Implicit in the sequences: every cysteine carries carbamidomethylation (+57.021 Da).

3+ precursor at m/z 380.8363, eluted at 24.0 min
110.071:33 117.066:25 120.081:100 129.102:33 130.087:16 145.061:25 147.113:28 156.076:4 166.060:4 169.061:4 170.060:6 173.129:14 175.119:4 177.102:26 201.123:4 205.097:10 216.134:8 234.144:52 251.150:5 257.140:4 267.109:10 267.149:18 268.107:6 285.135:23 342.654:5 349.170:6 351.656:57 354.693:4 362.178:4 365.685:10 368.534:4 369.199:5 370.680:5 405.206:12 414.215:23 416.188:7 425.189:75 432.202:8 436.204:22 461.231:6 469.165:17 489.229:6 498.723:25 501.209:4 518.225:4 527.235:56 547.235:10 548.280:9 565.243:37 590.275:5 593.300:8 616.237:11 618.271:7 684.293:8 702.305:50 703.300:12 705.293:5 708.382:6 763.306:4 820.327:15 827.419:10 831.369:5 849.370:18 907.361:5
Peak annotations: {"y1": 147.11, "y2": 234.14, "y3": 349.17, "y4": 436.20, "y5": 565.24, "y6": 702.31, "y6(2+)": 351.66, "y7": 849.37, "y7(2+)": 425.19, "y8(2+)": 498.72, "y9(2+)": 527.24, "b2": 145.06, "b6": 705.29, "b8": 907.36, "y1-H2O": 129.10, "y1-NH3": 130.09, "y2-H2O": 216.13, "y5-H2O": 547.24, "y6-H2O": 684.29, "y6-H2O(2+)": 342.65, "y7-H2O": 831.37, "y7-H2O(2+)": 416.19, "y9-H2O(2+)": 518.23, "a2": 117.07, "internal-GF-CO": 177.10, "internal-GF": 205.10, "internal-FH-CO": 257.14, "internal-HE": 267.11, "internal-FH": 285.14, "internal-FFH": 432.20, "internal-HESD": 469.17, "internal-FHES": 501.21, "imm. H": 110.07, "imm. F": 120.08}
Candidates:
1) SGFFHESDSK [confident, 99%]
PTMs: none
Precursor error: -1.1 ppm
Explained intensity: 78%
Bond coverage: 9 of 9
Neutral mass: 1139.487 Da
Order not shown by the fragments: none

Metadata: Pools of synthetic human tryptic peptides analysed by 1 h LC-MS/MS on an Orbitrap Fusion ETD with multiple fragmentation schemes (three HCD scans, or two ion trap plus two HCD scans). Sample conditions: run type: standard. Fragment ions were generated by HCD. No biological sample was used; the peptides were synthesised.